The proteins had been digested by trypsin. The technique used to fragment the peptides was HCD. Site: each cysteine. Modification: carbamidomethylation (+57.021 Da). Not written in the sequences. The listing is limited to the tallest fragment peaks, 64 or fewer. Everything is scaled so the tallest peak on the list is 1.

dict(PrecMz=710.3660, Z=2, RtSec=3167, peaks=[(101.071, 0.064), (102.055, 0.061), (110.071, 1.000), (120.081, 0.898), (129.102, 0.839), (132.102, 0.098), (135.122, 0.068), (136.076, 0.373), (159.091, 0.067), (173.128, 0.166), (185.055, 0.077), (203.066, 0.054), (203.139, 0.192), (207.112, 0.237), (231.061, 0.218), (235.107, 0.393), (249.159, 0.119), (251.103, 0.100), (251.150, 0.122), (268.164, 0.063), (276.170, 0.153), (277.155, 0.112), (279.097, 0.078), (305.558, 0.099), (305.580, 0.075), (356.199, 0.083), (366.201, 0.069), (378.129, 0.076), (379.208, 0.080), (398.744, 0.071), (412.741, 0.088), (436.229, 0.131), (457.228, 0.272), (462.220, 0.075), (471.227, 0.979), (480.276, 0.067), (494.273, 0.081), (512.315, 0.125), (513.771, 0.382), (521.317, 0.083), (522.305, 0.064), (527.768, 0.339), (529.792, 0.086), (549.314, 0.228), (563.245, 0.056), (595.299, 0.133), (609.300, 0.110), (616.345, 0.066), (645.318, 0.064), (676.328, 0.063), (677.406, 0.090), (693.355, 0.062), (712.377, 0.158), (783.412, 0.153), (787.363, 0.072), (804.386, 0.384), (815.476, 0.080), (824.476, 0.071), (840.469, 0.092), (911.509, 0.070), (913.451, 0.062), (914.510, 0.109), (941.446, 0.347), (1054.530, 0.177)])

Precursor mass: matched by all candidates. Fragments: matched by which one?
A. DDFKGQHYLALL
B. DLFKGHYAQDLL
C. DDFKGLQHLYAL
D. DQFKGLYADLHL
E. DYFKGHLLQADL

C, DDFKGLQHLYAL.

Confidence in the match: near certain
Marked peaks:
101.071  Q immonium
110.071  H immonium
120.081  F immonium
132.102  y1
136.076  Y immonium
203.066  a2
203.139  y2
207.112  internal-YA-CO
231.061  b2
235.107  internal-YA
249.159  internal-LY-CO
251.150  internal-HL
276.170  internal-FK
277.155  internal-LY
366.201  y3
378.129  b3
379.208  internal-LQH
436.229  internal-GLQH
462.220  b8-H2O^2
471.227  b8^2
527.768  b9^2
563.245  b5
609.300  b10^2
616.345  y5
676.328  b6
787.363  b7-NH3
804.386  b7
913.451  a8
914.510  y8
941.446  b8
1054.530  b9